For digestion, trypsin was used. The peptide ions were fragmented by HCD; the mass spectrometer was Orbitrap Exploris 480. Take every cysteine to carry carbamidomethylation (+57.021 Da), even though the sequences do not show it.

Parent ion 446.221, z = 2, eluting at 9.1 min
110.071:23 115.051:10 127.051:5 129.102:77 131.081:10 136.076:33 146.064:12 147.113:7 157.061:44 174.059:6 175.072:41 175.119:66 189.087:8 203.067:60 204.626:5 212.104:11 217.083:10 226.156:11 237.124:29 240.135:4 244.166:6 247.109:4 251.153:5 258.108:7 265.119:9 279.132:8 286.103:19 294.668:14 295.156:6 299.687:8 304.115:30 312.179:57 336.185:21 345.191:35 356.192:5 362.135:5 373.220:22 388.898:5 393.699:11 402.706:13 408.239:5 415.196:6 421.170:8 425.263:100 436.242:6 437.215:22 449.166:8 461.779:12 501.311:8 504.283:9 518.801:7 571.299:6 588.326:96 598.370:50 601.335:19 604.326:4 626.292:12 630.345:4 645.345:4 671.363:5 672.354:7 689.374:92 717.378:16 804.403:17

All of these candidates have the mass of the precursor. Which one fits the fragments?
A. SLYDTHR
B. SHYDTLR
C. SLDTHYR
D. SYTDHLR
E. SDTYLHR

It's E: SDTYLHR. Per candidate, the matched b and y ions number 4 for A, 4 for B, 3 for C, 4 for D and 11 for E.

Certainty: secure, 99%
Peak annotations:
H immonium: 110.071
Y immonium: 136.076
a2: 175.072
y1: 175.119
internal DT-CO: 189.087
b2: 203.067
internal DT: 217.083
internal TY-CO: 237.124
internal TY-H2O: 247.109
internal LH: 251.153
internal TY: 265.119
b3-H2O: 286.103
y4²⁺: 294.668
y2-NH3: 295.156
b3: 304.115
y2: 312.179
y5-H2O²⁺: 336.185
y5²⁺: 345.191
y6-H2O²⁺: 393.699
y6²⁺: 402.706
y3-NH3: 408.239
y3: 425.263
precursor-H2O²⁺: 437.215
b4-H2O: 449.166
y4-NH3: 571.299
y4: 588.326
y5-H2O: 671.363
y5-NH3: 672.354
y5: 689.374
y6: 804.403